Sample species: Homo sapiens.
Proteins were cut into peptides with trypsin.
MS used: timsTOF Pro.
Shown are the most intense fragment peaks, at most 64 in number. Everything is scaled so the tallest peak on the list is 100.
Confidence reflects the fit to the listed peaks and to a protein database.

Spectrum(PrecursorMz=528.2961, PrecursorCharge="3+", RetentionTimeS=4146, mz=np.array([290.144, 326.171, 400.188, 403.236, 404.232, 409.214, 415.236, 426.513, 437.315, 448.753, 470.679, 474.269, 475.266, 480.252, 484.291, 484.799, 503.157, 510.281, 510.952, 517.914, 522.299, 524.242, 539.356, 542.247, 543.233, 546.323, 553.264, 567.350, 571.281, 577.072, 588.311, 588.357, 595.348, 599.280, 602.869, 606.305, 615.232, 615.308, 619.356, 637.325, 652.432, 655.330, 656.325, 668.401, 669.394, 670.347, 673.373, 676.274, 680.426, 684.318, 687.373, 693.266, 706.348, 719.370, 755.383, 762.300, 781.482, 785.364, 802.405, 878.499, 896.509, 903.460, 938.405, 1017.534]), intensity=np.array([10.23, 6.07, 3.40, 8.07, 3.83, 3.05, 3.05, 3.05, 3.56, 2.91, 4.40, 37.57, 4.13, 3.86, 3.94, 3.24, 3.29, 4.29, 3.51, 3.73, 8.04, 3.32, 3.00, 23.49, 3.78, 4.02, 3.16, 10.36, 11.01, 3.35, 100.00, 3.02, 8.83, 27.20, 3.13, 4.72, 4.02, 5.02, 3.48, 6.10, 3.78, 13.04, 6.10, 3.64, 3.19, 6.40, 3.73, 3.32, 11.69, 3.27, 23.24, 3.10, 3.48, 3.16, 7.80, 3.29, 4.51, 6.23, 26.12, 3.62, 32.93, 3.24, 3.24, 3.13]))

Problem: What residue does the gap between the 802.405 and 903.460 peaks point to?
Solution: Observed 101.055, residue mass 101.048, matched to threonine (T).

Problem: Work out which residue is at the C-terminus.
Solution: R (arginine).

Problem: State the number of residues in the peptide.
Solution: Residues: 14.

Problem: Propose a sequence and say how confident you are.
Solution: IKIPDLTDVNAIDR [0.99]

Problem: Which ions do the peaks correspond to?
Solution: 290.144 is y2; 403.236 is y3; 474.269 is y4; 588.311 is y5; 687.373 is y6; 802.405 is y7; 903.460 is y8; 567.350 is b5; 680.426 is b6; 781.482 is b7; 896.509 is b8; 448.753 is b8++; 571.281 is y5-NH3; 670.347 is y6-NH3; 785.364 is y7-NH3; 606.305 is y11-NH3++; 878.499 is b8-H2O; 539.356 is a5; 522.299 is precursor-H2O+++; 326.171 is internal IPD; 542.247 is internal PDLTD

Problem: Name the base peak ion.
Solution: The peak at m/z 588.311 is assigned to y5, which represents the last 5 residues (NAIDR), charge 1+.

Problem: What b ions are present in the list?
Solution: b5, b6, b7 and b8.

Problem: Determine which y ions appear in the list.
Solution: y2, y3, y4, y5, y6, y7 and y8.